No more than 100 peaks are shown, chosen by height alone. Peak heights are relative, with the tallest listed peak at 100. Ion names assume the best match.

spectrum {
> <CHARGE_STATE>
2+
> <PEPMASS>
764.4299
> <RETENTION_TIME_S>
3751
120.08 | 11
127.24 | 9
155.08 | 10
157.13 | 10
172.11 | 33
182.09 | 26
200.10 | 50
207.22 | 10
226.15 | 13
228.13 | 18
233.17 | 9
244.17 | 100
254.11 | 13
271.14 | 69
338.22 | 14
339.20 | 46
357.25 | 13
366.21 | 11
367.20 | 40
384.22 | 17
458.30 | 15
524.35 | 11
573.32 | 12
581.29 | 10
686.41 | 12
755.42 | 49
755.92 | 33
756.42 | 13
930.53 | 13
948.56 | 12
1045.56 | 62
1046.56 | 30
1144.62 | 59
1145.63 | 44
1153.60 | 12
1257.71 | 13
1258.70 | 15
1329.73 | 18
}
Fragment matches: y2 +PK (244.17); y3 +L (357.25); y4 +T (458.30); y5 +D (573.32); y6 +L (686.41); y8 +ML (930.53); y9 +D (1045.56); y10 +V (1144.62); y11 +I (1257.71); b2 +QA (200.10); b3 +A (271.14); b4 +I (384.22); y2-H2O (226.15); b2-H2O (182.09); b3-NH3 (254.11); b4-H2O (366.21); b4-NH3 (367.20); b6-NH3 (581.29); b11-H2O (1153.60); a2 (172.11); precursor-H2O 2+ (755.42); precursor-H2O 2+ isotope (755.92); precursor-H2O 2+ 2nd isotope (756.42); y9 isotope (1046.56); y10 isotope (1145.63)
Top hit: QAAIVDMLLDTLPK
ID confidence: 0.99
Modifications: none; Elemental formula: C68H118N16O21S; Monoisotopic mass: 1526.8378 Da; Residues whose order the peaks leave open: Q1-A2, M7-L8, P13-K14

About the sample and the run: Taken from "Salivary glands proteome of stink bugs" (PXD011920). Sample conditions: material: salivary glands (mature females); extract: soluble protein, trypsin digest. The peptides come from proteins digested with trypsin. Instrument: Q Exactive Plus.